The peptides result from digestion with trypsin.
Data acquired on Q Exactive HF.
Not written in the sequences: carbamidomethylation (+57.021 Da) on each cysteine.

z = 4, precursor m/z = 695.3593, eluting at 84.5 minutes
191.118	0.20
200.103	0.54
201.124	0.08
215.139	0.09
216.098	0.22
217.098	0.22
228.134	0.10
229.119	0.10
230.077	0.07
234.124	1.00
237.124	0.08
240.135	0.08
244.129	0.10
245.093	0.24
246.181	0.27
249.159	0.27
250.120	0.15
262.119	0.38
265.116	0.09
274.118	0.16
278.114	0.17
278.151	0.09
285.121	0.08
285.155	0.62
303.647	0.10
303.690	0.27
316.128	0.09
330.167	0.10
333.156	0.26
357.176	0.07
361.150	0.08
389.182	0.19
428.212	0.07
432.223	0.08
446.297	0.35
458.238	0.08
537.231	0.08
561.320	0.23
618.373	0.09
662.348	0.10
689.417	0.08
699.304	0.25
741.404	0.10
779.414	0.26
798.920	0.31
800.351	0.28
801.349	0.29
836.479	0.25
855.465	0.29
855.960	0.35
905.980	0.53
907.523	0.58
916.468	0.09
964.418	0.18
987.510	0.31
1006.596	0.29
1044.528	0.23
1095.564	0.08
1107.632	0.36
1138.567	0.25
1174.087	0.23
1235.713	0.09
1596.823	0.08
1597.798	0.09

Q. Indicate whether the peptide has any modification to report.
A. No modifications to list.

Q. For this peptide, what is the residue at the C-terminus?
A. It is lysine (K).

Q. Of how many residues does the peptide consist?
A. The peptide has 25 residues.

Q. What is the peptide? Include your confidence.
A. {"GINFASTNYTIDMDKTVAFKDTVVK": "99%"}

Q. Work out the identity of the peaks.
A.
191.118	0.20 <?>
200.103	0.54 <?>
201.124	0.08 <int TV>
215.139	0.09 <y(4)-NH3(2+)>
216.098	0.22 <int TN>
217.098	0.22 <?>
228.134	0.10 <int IN>
229.119	0.10 <int ID>
230.077	0.07 <?>
234.124	1.00 <int NF-CO>
237.124	0.08 <int YT-CO>
240.135	0.08 <?>
244.129	0.10 <int DK>
245.093	0.24 <?>
246.181	0.27 <y(2)>
249.159	0.27 <?>
250.120	0.15 <int NY-CO>
262.119	0.38 <int NF>
265.116	0.09 <int YT>
274.118	0.16 <?>
278.114	0.17 <int NY>
278.151	0.09 <?>
285.121	0.08 <?>
285.155	0.62 <b(3)>
303.647	0.10 <?>
303.690	0.27 <?>
316.128	0.09 <?>
330.167	0.10 <int TID>
333.156	0.26 <int NFA>
357.176	0.07 <?>
361.150	0.08 <?>
389.182	0.19 <?>
428.212	0.07 <?>
432.223	0.08 <b(4)>
446.297	0.35 <y(4)>
458.238	0.08 <?>
537.231	0.08 <?>
561.320	0.23 <y(5)>
618.373	0.09 <y(11)(2+)>
662.348	0.10 <?>
689.417	0.08 <y(6)>
699.304	0.25 <?>
741.404	0.10 <y(13)(2+)>
779.414	0.26 <?>
798.920	0.31 <y(14)(2+)>
800.351	0.28 <?>
801.349	0.29 <?>
836.479	0.25 <y(7)>
855.465	0.29 <y(15)(2+)>
855.960	0.35 <y(15)(2+)+i>
905.980	0.53 <y(16)(2+)>
907.523	0.58 <y(8)>
916.468	0.09 <?>
964.418	0.18 <?>
987.510	0.31 <y(17)(2+)>
1006.596	0.29 <y(9)>
1044.528	0.23 <y(18)(2+)>
1095.564	0.08 <?>
1107.632	0.36 <y(10)>
1138.567	0.25 <y(20)(2+)>
1174.087	0.23 <y(21)(2+)>
1235.713	0.09 <y(11)>
1596.823	0.08 <y(14)>
1597.798	0.09 <?>

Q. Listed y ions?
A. y2, y4, y5, y6, y7, y8, y9, y10, y11, y13, y14, y15, y16, y17, y18, y20 and y21.

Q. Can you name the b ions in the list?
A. b3 and b4.

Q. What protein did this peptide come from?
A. Dihydrolipoyl dehydrogenase (lpdA, A0AAX1K1Q3), residues 190 to 214.